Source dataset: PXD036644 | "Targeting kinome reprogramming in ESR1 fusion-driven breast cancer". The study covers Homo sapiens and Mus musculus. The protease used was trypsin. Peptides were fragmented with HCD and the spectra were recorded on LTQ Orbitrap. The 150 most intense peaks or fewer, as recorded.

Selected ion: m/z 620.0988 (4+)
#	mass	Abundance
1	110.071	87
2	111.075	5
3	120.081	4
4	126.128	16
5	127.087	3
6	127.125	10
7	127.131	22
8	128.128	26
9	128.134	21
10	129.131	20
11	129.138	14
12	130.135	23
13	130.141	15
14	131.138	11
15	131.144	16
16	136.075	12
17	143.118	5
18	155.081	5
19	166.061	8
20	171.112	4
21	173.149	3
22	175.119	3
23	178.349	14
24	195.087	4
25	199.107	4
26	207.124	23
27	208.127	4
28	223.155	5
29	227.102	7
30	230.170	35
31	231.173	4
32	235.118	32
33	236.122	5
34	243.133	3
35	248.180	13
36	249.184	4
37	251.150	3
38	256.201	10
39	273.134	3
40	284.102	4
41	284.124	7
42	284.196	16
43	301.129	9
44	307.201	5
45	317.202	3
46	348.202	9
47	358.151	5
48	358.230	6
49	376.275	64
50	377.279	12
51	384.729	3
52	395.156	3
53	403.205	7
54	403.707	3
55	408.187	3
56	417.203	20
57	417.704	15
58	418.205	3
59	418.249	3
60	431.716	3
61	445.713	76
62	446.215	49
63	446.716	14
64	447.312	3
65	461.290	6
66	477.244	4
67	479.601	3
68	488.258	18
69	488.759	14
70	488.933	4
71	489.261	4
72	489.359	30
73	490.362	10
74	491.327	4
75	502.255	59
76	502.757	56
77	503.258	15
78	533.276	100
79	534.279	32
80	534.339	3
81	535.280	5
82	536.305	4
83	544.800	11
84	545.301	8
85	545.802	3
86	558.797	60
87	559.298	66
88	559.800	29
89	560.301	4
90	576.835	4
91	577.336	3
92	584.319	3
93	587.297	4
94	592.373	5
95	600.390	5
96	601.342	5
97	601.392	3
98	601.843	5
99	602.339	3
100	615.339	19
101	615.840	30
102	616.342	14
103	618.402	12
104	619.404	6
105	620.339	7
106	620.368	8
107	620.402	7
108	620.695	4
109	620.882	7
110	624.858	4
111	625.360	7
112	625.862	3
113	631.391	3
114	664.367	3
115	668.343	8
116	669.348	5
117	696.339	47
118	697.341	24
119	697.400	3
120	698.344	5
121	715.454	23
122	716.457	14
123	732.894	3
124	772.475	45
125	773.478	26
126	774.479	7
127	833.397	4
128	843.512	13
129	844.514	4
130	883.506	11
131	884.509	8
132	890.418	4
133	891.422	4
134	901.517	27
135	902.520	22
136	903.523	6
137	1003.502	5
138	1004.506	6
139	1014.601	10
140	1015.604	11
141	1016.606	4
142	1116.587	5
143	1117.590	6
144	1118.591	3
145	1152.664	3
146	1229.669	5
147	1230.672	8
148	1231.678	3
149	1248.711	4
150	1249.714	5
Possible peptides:
* (tmt)-STDYHGLLLPHIEGPEIK(tmt) - 0.99
Modifications: a TMT 6/10/11-plex tag on the N-terminus and a TMT 6/10/11-plex tag on K18 | Formula: C108[13C]8H183N25[15N]2O32 | Monoisotopic mass: 2476.3732 Da | Mass error: -2.8 ppm | Intensity explained: 84% | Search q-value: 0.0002 | Source protein: Myotubularin-related protein 12 (MTMR12, Q9C0I1) | Protein positions: 620-637 | Organism: Homo sapiens
Fragment matches: 110.071 Imm-H, 111.075 Imm-H+i, 126.128 reporter, 127.087 internal GP-CO, 127.125 reporter, 127.131 reporter, 128.128 reporter, 128.134 reporter, 129.131 reporter, 129.138 reporter, 130.135 reporter, 130.141 reporter, 131.138 reporter, 131.144 reporter, 136.075 Imm-Y, 143.118 internal GL-CO, 155.081 internal GP, 171.112 internal GL, 195.087 internal HG, 199.107 internal PE-CO, 207.124 internal PH-CO, 208.127 internal PH-CO+i, 223.155 internal HI-CO, 227.102 internal PE, 230.170 tag ion, 231.173 tag ion+i, 235.118 internal PH, 236.122 internal PH+i, 243.133 internal IE, 251.150 internal HI, 273.134 internal YH-CO, 284.124 internal EGP, 284.196 internal GLL, 301.129 internal YH, 317.202 b1, 348.202 internal LPH, 358.151 internal YHG, 358.230 y4²⁺, 376.275 y1, 377.279 y1+i, 417.203 b5²⁺, 417.704 b5²⁺+i, 418.205 b5²⁺+2i, 418.249 b2, 445.713 b6²⁺, 446.215 b6²⁺+i, 446.716 b6²⁺+2i, 477.244 internal PHIE, 489.359 y2, 490.362 y2+i, 502.255 b7²⁺, 502.757 b7²⁺+i, 503.258 b7²⁺+2i, 533.276 b3, 534.279 b3+i, 535.280 b3+2i, 558.797 b8²⁺, 559.298 b8²⁺+i, 559.800 b8²⁺+2i, 560.301 b8²⁺+3i, 600.390 y3-H2O, 601.392 y3-H2O+i, 615.339 b9²⁺, 615.840 precursor-NH3⁴⁺, 618.402 y3, 619.404 y3+i, 624.858 y9²⁺, 668.343 a4, 669.348 a4+i, 696.339 b4, 697.341 b4+i, 698.344 b4+2i, 715.454 y4, 716.457 y4+i, 772.475 y5, 773.478 y5+i, 774.479 y5+2i, 833.397 b5, 883.506 y6-H2O, 884.509 y6-H2O+i, 890.418 b6, 891.422 b6+i, 901.517 y6, 902.520 y6+i, 903.523 y6+2i, 1003.502 b7, 1004.506 b7+i, 1014.601 y7, 1015.604 y7+i, 1016.606 y7+2i, 1116.587 b8, 1117.590 b8+i, 1118.591 b8+2i, 1229.669 b9, 1248.711 y9, 1249.714 y9+i